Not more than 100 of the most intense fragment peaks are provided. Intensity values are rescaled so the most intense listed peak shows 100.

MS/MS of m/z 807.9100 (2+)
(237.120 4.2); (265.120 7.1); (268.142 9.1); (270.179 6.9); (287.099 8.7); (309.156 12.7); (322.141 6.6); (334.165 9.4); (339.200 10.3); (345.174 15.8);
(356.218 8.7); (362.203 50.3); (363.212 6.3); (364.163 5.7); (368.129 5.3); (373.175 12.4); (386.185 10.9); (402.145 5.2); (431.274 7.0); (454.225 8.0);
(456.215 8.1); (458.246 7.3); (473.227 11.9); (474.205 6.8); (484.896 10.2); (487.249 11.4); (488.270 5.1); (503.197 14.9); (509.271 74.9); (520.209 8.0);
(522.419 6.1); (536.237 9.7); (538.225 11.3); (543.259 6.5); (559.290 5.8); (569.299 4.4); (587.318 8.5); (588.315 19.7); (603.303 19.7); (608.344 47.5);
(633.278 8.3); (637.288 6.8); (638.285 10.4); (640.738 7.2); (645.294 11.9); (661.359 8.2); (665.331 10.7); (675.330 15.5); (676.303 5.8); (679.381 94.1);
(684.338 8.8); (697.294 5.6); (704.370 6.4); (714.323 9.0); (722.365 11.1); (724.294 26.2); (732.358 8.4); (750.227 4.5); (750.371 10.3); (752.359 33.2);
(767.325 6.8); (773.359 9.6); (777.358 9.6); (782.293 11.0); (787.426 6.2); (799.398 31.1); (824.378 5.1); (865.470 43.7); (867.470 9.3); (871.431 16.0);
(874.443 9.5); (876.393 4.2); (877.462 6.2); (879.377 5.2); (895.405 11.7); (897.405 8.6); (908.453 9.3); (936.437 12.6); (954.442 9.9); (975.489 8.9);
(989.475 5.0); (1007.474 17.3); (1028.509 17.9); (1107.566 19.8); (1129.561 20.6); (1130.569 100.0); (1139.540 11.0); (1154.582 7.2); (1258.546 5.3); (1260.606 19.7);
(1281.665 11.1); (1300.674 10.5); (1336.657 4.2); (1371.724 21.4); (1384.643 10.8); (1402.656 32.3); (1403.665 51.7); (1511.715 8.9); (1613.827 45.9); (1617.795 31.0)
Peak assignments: {"679.381": "y6+", "509.271": "y4+", "1403.665": "y12+ isotope", "362.203": "y3+", "608.344": "y5+", "865.470": "y7+", "1402.656": "y12+", "799.398": "parent-NH3++", "1129.561": "y9+", "1028.509": "y8+", "1007.474": "b9+", "345.174": "y3-NH3+", "936.437": "b8+", "722.365": "a7+", "1384.643": "y12-H2O+", "750.371": "b7+", "339.200": "b4-H2O+", "908.453": "a8+", "732.358": "b7-H2O+", "661.359": "y6-H2O+", "270.179": "b3+", "989.475": "b9-H2O+", "569.299": "b6-H2O+"}
Call: IVGSETYWAVFNTK (prob. 0.99)
Modified residues: none | Molecular formula: C76H111N17O22 | Monoisotopic mass: 1613.8090 Da | Error: -2.2 ppm | Share of listed intensity explained: 40% | Bond coverage: 9 of 13 | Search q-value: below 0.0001 | From protein: Acyl-ACP thioesterase (SAMN05444388_104123, A0A1M5MDW6) | Protein positions: 108-121 | Order not shown by the fragments: I1-V2, S4-E5, N12-K14

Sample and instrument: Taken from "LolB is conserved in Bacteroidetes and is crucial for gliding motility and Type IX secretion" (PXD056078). Species of origin: Flavobacterium johnsoniae. Proteolytic enzyme: trypsin. The instrument used was timsTOF Pro.